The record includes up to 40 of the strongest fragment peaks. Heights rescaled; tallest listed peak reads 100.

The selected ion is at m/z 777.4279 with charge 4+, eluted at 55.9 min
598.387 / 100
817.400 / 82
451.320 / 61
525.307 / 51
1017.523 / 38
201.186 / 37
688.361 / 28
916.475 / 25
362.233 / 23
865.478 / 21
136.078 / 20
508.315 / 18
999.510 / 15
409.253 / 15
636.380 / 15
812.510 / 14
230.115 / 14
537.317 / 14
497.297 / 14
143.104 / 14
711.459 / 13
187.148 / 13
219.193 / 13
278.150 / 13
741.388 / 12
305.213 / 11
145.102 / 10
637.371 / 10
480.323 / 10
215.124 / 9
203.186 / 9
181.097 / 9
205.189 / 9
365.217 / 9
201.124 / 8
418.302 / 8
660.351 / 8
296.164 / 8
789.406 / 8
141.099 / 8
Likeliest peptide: (itraq8)-GYYEVTPPTLVQTQVEGGATLFK(itraq8)
Reliability: 90%
Runners-up: none found
Formula: C129[13C]14H224N32[15N]2O42 | Calculated monoisotopic mass: 3105.6848 Da | Intensity explained: 67% | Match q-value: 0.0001 | Source protein: Asparagine--tRNA ligase, cytoplasmic (NARS1, O43776) | Protein's organism: Homo sapiens | Residues the ladder does not order: P7-A19
Fragment assignments: 451.320 (y1); 598.387 (y2); 711.459 (y3); 812.510 (y4); 362.233 (b1); 525.307 (b2); 688.361 (b3); 817.400 (b4); 916.475 (b5); 1017.523 (b6); 999.510 (b6-18); 497.297 (a2); 789.406 (a4); 201.124 (int VT); 230.115 (int QT); 508.315 (int PPTLV); 136.078 (imm Y); 305.213 (cleaved tag)

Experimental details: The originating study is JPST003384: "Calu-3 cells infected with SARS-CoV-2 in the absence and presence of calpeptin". Sample organism: Homo sapiens. The sample: strain: Calu-3; material: cells. Digest: trypsin. Source instrument: TripleTOF 5600.